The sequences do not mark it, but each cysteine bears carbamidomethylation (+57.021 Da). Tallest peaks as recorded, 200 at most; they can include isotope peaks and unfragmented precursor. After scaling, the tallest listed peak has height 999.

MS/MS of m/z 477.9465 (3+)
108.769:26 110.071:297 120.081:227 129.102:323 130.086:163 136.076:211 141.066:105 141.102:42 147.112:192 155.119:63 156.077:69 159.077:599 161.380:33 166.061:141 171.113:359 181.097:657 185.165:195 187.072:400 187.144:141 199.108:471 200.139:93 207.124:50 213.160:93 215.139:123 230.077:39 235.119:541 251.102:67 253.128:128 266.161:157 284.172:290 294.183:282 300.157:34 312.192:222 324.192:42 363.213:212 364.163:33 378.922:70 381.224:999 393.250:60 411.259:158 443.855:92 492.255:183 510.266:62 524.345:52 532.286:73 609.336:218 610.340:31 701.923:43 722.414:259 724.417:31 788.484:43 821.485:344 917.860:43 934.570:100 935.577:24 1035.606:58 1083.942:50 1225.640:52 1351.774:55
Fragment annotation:
| m/z | ion |
|---|---|
| 147.112 | y1 +K |
| 284.172 | y2 +H |
| 381.224 | y3 +P |
| 510.266 | y4 +E |
| 609.336 | y5 +V |
| 722.414 | y6 +I |
| 821.485 | y7 +V |
| 934.570 | y8 +I |
| 1035.606 | y9 +T |
| 187.072 | b2 +DA |
| 300.157 | b3 +I |
| 129.102 | y1-H2O |
| 130.086 | y1-NH3 |
| 266.161 | y2-H2O |
| 363.213 | y3-H2O |
| 492.255 | y4-H2O |
| 159.077 | a2 |
| 171.113 | internal-PT-CO |
| 181.097 | internal-PT-H2O |
| 185.165 | internal-IV-CO |
| 187.144 | internal-TI-CO |
| 199.108 | internal-PT |
| 207.124 | internal-PH-CO |
| 213.160 | internal-IV |
| 215.139 | internal-TI |
| 235.119 | internal-PH |
| 294.183 | internal-IPT-H2O |
| 312.192 | internal-IPT |
| 364.163 | internal-EPH |
| 411.259 | internal-PTIV |
| 524.345 | internal-PTIVI |
| 110.071 | immonium H |
| 610.340 | y5 isotope |
| 935.577 | y8 isotope |
Suggested sequence: DAIPTIVIVEPHK 99%
Elemental formula: C66H110N16O19
Calculated monoisotopic mass: 1430.8133 Da
Precursor error: +3.0 ppm
Residues the ladder does not order: D1-A2

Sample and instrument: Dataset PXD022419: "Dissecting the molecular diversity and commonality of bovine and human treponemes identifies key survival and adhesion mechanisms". Recorded for this sample: material: cell pellet. Peptides were generated by digestion with trypsin. Instrument of acquisition: Q Exactive.